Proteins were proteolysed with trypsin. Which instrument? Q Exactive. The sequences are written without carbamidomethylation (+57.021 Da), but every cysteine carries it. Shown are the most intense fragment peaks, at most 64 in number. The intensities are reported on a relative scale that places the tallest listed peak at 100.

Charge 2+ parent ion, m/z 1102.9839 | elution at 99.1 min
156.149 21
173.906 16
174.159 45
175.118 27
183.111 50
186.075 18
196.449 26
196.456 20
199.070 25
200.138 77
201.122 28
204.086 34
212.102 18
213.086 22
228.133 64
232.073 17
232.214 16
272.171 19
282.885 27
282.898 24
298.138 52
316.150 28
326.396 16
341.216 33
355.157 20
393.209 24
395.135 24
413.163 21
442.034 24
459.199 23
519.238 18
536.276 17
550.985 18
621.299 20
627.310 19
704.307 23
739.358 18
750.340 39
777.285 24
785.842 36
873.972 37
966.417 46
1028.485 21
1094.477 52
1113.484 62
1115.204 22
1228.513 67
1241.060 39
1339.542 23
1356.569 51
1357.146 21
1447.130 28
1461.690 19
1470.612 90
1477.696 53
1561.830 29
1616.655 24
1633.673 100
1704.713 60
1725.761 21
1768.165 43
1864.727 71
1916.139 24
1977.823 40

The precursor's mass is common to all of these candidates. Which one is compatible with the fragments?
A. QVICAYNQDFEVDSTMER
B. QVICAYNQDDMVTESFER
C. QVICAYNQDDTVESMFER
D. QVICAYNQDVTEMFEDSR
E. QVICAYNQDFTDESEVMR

It's E: QVICAYNQDFTDESEVMR.

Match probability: 0.95
Fragment matches:
- 175.118: y1
- 200.138: a2
- 228.133: b2
- 232.073: internal CA
- 298.138: internal SEV-H2O
- 316.150: internal SEV
- 341.216: b3
- 395.135: internal CAY
- 621.299: y5
- 750.340: y6
- 966.417: y8
- 1113.484: y9
- 1228.513: y10
- 1339.542: y11-NH3
- 1356.569: y11
- 1470.612: y12
- 1616.655: y13-NH3
- 1633.673: y13
- 1704.713: y14
- 1864.727: y15
- 1977.823: y16